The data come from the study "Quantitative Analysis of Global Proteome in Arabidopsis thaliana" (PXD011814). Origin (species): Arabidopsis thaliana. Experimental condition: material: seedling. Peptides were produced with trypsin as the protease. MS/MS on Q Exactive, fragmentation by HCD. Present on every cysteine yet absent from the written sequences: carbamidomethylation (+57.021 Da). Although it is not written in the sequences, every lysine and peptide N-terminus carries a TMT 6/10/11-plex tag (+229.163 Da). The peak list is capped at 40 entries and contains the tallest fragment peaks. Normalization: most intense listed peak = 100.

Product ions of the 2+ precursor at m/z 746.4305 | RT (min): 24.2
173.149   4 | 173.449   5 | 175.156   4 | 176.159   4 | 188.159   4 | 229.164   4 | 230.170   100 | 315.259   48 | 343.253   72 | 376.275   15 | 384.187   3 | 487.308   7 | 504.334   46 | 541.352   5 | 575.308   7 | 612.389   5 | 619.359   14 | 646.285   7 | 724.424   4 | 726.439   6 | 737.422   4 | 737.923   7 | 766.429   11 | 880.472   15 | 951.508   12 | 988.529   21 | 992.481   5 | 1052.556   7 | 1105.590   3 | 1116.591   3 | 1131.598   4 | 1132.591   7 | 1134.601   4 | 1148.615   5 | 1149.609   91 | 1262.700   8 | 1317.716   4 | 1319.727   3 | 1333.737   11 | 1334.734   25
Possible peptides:
* LPTANFDQK - confident
Mods: only the fixed ones | Formula: C62[13C]8H112N14[15N]2O19 | Monoisotopic mass: 1490.8499 Da | Intensity explained: 84% | Bond coverage: 8 of 8 | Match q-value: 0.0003 | Precursor neutral mass: 1490.846 Da | Order taken from the database: none
Ion assignments:
whole tag 230.170
a1 315.259
b1 343.253
y1 376.275
internal PTAN 384.187
y2-NH3 487.308
y2 504.334
b3 541.352
y8^2+ 575.308
b4 612.389
y3 619.359
internal PTANFD 646.285
b5 726.439
precursor-H2O^2+ 737.422
precursor-NH3^2+ 737.923
y4 766.429
y5 880.472
y6 951.508
b7 988.529
y7 1052.556
b8 1116.591
y8-H2O 1131.598
y8-NH3 1132.591
y8 1149.609